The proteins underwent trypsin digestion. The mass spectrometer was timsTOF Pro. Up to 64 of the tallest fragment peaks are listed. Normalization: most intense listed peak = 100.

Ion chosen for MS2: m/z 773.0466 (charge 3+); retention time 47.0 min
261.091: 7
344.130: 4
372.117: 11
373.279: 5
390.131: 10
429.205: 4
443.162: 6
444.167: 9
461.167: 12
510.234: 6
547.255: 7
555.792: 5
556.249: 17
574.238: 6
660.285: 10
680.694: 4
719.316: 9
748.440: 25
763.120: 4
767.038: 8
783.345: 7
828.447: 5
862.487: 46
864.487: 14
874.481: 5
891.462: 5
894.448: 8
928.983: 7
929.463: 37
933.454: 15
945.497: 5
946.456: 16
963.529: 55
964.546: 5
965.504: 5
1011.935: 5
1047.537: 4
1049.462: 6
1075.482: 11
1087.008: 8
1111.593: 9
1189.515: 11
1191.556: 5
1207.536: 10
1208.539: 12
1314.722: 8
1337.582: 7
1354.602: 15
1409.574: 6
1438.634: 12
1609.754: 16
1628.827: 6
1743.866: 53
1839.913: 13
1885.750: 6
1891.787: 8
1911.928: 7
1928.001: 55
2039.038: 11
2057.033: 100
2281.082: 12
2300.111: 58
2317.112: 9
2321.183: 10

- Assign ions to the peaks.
  261.091 [b2], 372.117 [b3-18], 373.279 [y3], 390.131 [b3], 443.162 [b4-18], 461.167 [b4], 510.234 [FNFT internal], 547.255 [b9^2], 555.792 [y10^2], 556.249 [b5-18], 719.316 [b12-18^2], 748.440 [y7], 767.038 [prec-18^3], 862.487 [y8], 928.983 [y16^2], 945.497 [y9-18], 963.529 [y9], 1075.482 [b9-18], 1189.515 [b10-18], 1207.536 [b10], 1208.539 [b10 13C], 1337.582 [b11-17], 1354.602 [b11], 1438.634 [b12-17], 1628.827 [y14], 1743.866 [y15], 1839.913 [y16-17], 1928.001 [y17], 2039.038 [y18-18], 2057.033 [y18], 2317.112 [prec]

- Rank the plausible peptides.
  #1 EMEAIDKEFNFTNGGNFIIK 0.99

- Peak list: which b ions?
  b2, b3, b4, b9, b10 and b11.